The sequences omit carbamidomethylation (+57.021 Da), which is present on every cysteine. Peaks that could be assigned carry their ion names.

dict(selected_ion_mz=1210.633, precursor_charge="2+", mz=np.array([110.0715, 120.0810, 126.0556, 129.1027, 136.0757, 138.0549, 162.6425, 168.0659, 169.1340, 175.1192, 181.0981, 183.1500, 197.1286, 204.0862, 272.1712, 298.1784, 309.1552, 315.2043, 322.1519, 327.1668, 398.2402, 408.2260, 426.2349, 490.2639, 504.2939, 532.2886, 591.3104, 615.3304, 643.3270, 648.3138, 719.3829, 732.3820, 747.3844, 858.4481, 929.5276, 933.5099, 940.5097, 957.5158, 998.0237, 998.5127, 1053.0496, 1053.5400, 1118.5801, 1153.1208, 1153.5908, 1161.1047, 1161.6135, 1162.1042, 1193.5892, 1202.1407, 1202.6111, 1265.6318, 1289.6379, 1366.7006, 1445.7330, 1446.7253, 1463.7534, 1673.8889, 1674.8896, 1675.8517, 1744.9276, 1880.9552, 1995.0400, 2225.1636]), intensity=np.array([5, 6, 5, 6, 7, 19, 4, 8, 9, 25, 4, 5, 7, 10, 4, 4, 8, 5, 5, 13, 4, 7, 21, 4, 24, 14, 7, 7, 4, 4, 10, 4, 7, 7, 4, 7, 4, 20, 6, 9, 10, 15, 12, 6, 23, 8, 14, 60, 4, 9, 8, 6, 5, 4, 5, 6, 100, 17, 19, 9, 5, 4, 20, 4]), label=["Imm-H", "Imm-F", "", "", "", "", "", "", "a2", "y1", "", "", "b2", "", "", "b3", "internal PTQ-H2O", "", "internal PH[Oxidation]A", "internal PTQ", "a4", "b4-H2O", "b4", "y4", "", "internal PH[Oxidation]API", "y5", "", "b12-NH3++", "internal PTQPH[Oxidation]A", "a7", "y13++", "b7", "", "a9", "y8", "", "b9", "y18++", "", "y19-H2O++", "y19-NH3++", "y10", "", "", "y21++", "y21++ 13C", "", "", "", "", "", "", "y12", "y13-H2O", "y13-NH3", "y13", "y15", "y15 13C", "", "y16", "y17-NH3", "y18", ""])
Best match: VPTQPH[Oxidation]APIPTFGQTIQTTVDR, 0.45 / VPTQP[Oxidation]HAPIPTFGQTIQTTVDR, 0.25
Observed mass: 2419.251 Da

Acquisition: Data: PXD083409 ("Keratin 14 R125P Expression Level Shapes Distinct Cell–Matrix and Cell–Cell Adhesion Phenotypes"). organism=Homo sapiens. Sample details: material: integrin adhesion complexes from keratinocytes; time: 72 h culture; extract: DTBP-crosslinked integrin adhesion complex isolation, in-gel trypsin digestion. The protease here was trypsin. Acquisition instrument: Q Exactive HF.